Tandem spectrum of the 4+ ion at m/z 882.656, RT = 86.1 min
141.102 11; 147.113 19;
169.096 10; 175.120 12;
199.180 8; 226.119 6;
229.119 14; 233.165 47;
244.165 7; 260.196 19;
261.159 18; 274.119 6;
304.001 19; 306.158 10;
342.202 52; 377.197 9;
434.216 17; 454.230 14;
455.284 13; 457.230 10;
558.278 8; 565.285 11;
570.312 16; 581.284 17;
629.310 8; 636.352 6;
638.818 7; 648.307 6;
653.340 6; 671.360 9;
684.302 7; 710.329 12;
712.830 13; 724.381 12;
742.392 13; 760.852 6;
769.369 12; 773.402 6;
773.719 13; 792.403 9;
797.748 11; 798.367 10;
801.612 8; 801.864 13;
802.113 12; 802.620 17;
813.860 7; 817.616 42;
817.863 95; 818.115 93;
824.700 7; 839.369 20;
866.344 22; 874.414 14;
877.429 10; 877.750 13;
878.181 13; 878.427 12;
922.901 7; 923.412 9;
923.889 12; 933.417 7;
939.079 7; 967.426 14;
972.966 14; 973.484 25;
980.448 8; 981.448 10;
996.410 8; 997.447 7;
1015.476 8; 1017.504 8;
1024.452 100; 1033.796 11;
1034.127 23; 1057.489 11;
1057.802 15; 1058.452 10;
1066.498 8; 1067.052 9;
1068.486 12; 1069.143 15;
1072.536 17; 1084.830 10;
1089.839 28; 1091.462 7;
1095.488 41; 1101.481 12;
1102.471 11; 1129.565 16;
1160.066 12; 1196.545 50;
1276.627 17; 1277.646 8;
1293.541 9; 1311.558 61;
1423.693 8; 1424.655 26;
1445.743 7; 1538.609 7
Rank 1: LFPAGLDQTDMHGDSEYNIM(ox)FGPDIC(cam)GPGTKK 0.85
Modified residues: oxidation on M20 and carbamidomethylation on C26
Calculated monoisotopic mass: 3526.5843 Da
Intensity explained: 30%
Cleavages seen: 11 of 31
Precursor neutral mass: 3526.595 Da
Fragment annotation: {"147.11": "y1", "233.17": "a2", "261.16": "b2", "377.20": "y11^3+", "565.29": "y11^2+", "638.82": "y12^2+", "648.31": "y17^3+", "817.62": "y30^4+", "817.86": "y30^4+ isotope", "818.12": "y30^4+ 2nd isotope", "996.41": "b18^2+", "1015.48": "y18^2+", "1033.80": "y28^3+", "1034.13": "y28^3+ isotope", "1072.54": "y10", "1089.84": "y30^3+", "1101.48": "y20^2+", "1129.57": "y11", "1276.63": "y12", "1423.69": "y13"}
Looks chimeric with: LDILDTAGQEEFGAMR/2 at m/z 883.43, with y1 175.12, b2 229.12, y2 306.16, b3 342.20, y4 434.22, b4 455.28, b5 570.31, y5 581.28, b6 671.36, y6 710.33, b7 742.39, y7 839.37, y8 967.43, y9 1024.45, y10 1095.49, y12 1311.56

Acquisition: Taxon: Bos taurus. Proteins were proteolysed with trypsin. MS instrument: Q Exactive | fragmentation: HCD.